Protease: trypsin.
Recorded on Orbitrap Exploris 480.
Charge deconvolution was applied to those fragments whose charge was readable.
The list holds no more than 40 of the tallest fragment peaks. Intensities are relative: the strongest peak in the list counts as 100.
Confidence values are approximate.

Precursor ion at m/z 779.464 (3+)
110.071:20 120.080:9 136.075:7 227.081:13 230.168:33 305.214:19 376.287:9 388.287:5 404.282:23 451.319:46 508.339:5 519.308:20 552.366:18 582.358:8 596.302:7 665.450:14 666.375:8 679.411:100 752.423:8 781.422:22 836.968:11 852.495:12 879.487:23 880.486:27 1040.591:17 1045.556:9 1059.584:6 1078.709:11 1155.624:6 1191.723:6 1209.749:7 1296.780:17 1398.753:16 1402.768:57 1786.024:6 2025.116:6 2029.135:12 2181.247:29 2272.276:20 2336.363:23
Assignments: {"y1": 451.319, "y2": 552.366, "y3": 665.450, "y6": 1040.591, "b1": 404.282, "b4": 1078.709, "b5": 1209.749, "b6": 1296.780, "a1": 376.287, "p": 2336.363, "imm. Y": 136.075, "whole tag": 305.214}
Peptide: [TMTpro]-VK[TMTpro]LEMSPYDLTK[TMTpro] (prob. 0.99)
Mods: a TMTpro tag on the N-terminus, a TMTpro tag on K2 and a TMTpro tag on K12
Calculated monoisotopic mass: 2335.3643 Da
Bonds covered: 7 of 11
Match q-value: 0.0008
Measured neutral mass: 2335.370 Da